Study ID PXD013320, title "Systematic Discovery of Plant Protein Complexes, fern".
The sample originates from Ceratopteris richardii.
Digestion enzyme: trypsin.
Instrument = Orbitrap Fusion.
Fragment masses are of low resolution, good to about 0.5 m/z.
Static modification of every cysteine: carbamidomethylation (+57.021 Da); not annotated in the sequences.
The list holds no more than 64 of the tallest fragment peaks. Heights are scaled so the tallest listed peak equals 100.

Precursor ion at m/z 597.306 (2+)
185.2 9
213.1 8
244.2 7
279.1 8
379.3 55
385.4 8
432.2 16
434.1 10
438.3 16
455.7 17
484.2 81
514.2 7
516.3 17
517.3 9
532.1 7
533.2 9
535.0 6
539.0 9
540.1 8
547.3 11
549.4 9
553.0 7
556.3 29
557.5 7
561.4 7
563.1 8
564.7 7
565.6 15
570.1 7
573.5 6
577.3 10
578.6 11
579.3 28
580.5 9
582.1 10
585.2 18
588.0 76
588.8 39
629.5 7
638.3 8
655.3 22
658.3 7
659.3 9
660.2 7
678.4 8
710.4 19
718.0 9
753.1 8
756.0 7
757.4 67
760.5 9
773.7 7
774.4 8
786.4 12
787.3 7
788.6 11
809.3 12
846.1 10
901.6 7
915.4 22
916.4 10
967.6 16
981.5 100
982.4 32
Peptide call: LVGDVDFTEAK - probable, 85%
Explained intensity: 34%; Bond coverage: 3 of 10; Protein match: Methenyltetrahydrofolate cyclohydrolase (KP509_29G084700, A0A8T2R9S2); Position in protein: 254-264; Organism: Ceratopteris richardii; Residues the ladder does not order: L1-V2, G3-D4, D6-K11
What each peak is:
185.2 9 a2
213.1 8 b2
244.2 7 none
279.1 8 none
379.3 55 none
385.4 8 b4
432.2 16 none
434.1 10 none
438.3 16 none
455.7 17 none
484.2 81 b5
514.2 7 none
516.3 17 none
517.3 9 none
532.1 7 none
533.2 9 none
535.0 6 none
539.0 9 none
540.1 8 none
547.3 11 none
549.4 9 none
553.0 7 none
556.3 29 none
557.5 7 none
561.4 7 none
563.1 8 none
564.7 7 none
565.6 15 none
570.1 7 none
573.5 6 none
577.3 10 y5-H2O
578.6 11 none
579.3 28 none
580.5 9 none
582.1 10 none
585.2 18 none
588.0 76 parent-H2O^2
588.8 39 none
629.5 7 none
638.3 8 none
655.3 22 none
658.3 7 none
659.3 9 none
660.2 7 none
678.4 8 none
710.4 19 y6
718.0 9 none
753.1 8 none
756.0 7 none
757.4 67 none
760.5 9 none
773.7 7 none
774.4 8 none
786.4 12 none
787.3 7 none
788.6 11 none
809.3 12 y7
846.1 10 none
901.6 7 none
915.4 22 none
916.4 10 none
967.6 16 none
981.5 100 y9
982.4 32 y9 isotope